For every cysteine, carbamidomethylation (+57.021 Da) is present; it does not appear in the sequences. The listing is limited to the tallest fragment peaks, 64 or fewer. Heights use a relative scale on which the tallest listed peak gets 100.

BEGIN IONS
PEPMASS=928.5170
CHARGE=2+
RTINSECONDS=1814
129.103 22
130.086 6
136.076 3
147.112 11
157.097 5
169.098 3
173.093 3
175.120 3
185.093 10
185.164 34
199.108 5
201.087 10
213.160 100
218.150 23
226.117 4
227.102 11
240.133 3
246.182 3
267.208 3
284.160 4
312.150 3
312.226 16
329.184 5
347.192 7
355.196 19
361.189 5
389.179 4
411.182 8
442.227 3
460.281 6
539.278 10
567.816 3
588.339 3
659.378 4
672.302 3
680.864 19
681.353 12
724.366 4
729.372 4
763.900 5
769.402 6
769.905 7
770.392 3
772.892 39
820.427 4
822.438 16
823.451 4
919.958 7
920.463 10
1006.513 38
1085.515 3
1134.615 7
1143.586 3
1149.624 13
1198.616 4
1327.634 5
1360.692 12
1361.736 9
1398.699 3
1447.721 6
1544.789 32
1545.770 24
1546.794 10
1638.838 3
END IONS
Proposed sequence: LVVPSPEKPSYAQLEAK
Est. probability: 99%
Elemental formula: C85H138N20O26; Monoisotopic mass: 1855.0091 Da; Error: +5.6 ppm; Bonds covered: 13 of 16; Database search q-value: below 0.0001; Precursor neutral mass: 1855.019 Da
Labelled peaks:
y1	147.112
y2	218.150
y3	347.192
y4	460.281
y5	588.339
y6	659.378
y7	822.438
y9	1006.513
y10	1134.615
y10^2+	567.816
y12	1360.692
y12^2+	680.864
y13	1447.721
y13^2+	724.366
y14	1544.789
y14^2+	772.892
b2	213.160
b3	312.226
y1-H2O	129.103
y1-NH3	130.086
y3-H2O	329.184
y14-H2O^2+	763.900
a2	185.164
int(PS-CO)	157.097
int(EA-CO)	173.093
int(PS)	185.093
int(PE-CO)	199.108
int(EA)	201.087
int(PE)	227.102
int(VPS)	284.160
int(PEK)	355.196
int(SPEK)	442.227
int(PSPEK)	539.278
imm Y	136.076

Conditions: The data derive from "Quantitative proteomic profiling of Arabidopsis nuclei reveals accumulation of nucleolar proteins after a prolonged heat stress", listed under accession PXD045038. Derived from Arabidopsis thaliana. Recorded for this sample: strain: Col-0; material: seedling nuclei; time: 15-day-old seedlings; medium: MS medium with 1% sucrose; extract: nuclear protein extract. Protease used: trypsin. Measurements were performed with Q Exactive Plus as the instrument.